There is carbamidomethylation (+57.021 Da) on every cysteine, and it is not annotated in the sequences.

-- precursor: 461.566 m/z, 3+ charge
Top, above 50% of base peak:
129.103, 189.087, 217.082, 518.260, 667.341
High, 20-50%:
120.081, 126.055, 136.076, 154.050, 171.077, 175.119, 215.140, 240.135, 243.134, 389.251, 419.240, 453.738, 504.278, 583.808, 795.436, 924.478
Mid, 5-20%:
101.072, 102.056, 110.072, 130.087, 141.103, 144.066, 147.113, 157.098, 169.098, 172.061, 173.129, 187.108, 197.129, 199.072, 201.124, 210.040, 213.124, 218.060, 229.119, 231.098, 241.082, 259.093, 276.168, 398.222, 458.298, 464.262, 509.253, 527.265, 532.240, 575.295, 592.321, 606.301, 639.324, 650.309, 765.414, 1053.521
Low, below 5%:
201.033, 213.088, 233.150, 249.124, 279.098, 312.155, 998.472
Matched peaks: 175.119 = y1 | 276.168 = y2 | 389.251 = y3 | 504.278 = y4 | 667.341 = y5 | 795.436 = y6 | 398.222 = y6 2+ | 924.478 = y7 | 1053.521 = y8 | 527.265 = y8 2+ | 583.808 = y9 2+ | 217.082 = b2 | 650.309 = y5-NH3 | 453.738 = y7-H2O 2+ | 518.260 = y8-H2O 2+ | 575.295 = y9-NH3 2+ | 639.324 = y10-H2O 2+ | 199.072 = b2-H2O | 312.155 = b3-H2O | 189.087 = a2 | 197.129 = int. LT-H2O | 201.124 = int. DL-CO | 215.140 = int. LT | 229.119 = int. DL | 231.098 = int. EE-CO | 241.082 = int. EE-H2O | 243.134 = int. EI | 259.093 = int. EE | 279.098 = int. YD | 102.056 = Imm-E | 136.076 = Imm-Y
Interpretation: SEIEEKYDLTR
Match confidence: 99%
Modifications: none | Elemental formula: C59H95N15O23 | Calculated mass: 1381.6725 Da | Explained intensity: 64% | Bonds covered: 9 of 10 | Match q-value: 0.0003 | Protein match: Major antigen-like (LOC116302485, A0A6P8ILG1) | Residues: 2612-2622 | Order not shown by the fragments: S1-E2

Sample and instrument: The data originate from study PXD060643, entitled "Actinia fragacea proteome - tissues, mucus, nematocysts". Biological source: Actinia fragacea. Sample conditions: extract: SDT buffer protein extract, trypsin digest. The sample was digested using trypsin. Acquisition details: instrument Q Exactive HF, fragmentation HCD.